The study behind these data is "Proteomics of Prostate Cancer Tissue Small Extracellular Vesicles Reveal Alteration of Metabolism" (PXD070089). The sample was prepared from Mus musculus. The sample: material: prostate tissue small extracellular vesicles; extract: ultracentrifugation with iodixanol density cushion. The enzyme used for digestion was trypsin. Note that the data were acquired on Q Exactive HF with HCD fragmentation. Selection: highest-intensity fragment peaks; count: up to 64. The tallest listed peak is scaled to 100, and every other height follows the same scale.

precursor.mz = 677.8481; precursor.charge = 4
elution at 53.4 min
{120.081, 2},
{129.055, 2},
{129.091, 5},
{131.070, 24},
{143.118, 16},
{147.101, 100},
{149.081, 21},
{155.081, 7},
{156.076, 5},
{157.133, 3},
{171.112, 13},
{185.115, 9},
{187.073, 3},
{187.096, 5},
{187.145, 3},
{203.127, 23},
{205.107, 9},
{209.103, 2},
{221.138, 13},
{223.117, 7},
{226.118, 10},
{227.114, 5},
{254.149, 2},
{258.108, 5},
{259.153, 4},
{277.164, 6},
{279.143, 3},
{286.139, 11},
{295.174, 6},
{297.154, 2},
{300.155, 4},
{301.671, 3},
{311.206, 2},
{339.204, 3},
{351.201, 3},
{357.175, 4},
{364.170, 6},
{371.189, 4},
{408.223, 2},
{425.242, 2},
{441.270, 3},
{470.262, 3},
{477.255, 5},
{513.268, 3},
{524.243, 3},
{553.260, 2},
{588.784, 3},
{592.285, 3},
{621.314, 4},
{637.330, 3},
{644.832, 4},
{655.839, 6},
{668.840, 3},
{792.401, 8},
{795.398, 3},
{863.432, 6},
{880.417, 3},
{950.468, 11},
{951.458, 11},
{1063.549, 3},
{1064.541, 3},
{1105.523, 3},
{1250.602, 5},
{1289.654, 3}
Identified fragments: 156.076 y1 | 227.114 y2 | 364.170 y3 | 477.255 y4 | 592.285 y5 | 792.401 y7 | 863.432 y8 | 950.468 y9 | 1063.549 y10 | 644.832 y13^2 | 171.112 b2 | 286.139 b3 | 357.175 b4 | 470.262 b5 | 209.103 y2-H2O | 143.118 a2 | 226.118 int PGA | 258.108 int ADA | 300.155 int DAL | 339.204 int LPGA | 371.189 int ADAL
Call: VADALASAAGHLDDLPGALSALSDLHAH
Chance of being right: 99%
PTMs: none; Formula: C117H186N34O40; Bonds covered: 14 of 27; Protein: Hemoglobin subunit alpha (Hba, P01942); Protein positions: 63-90; Protein's organism: Mus musculus; Precursor neutral mass: 2707.363 Da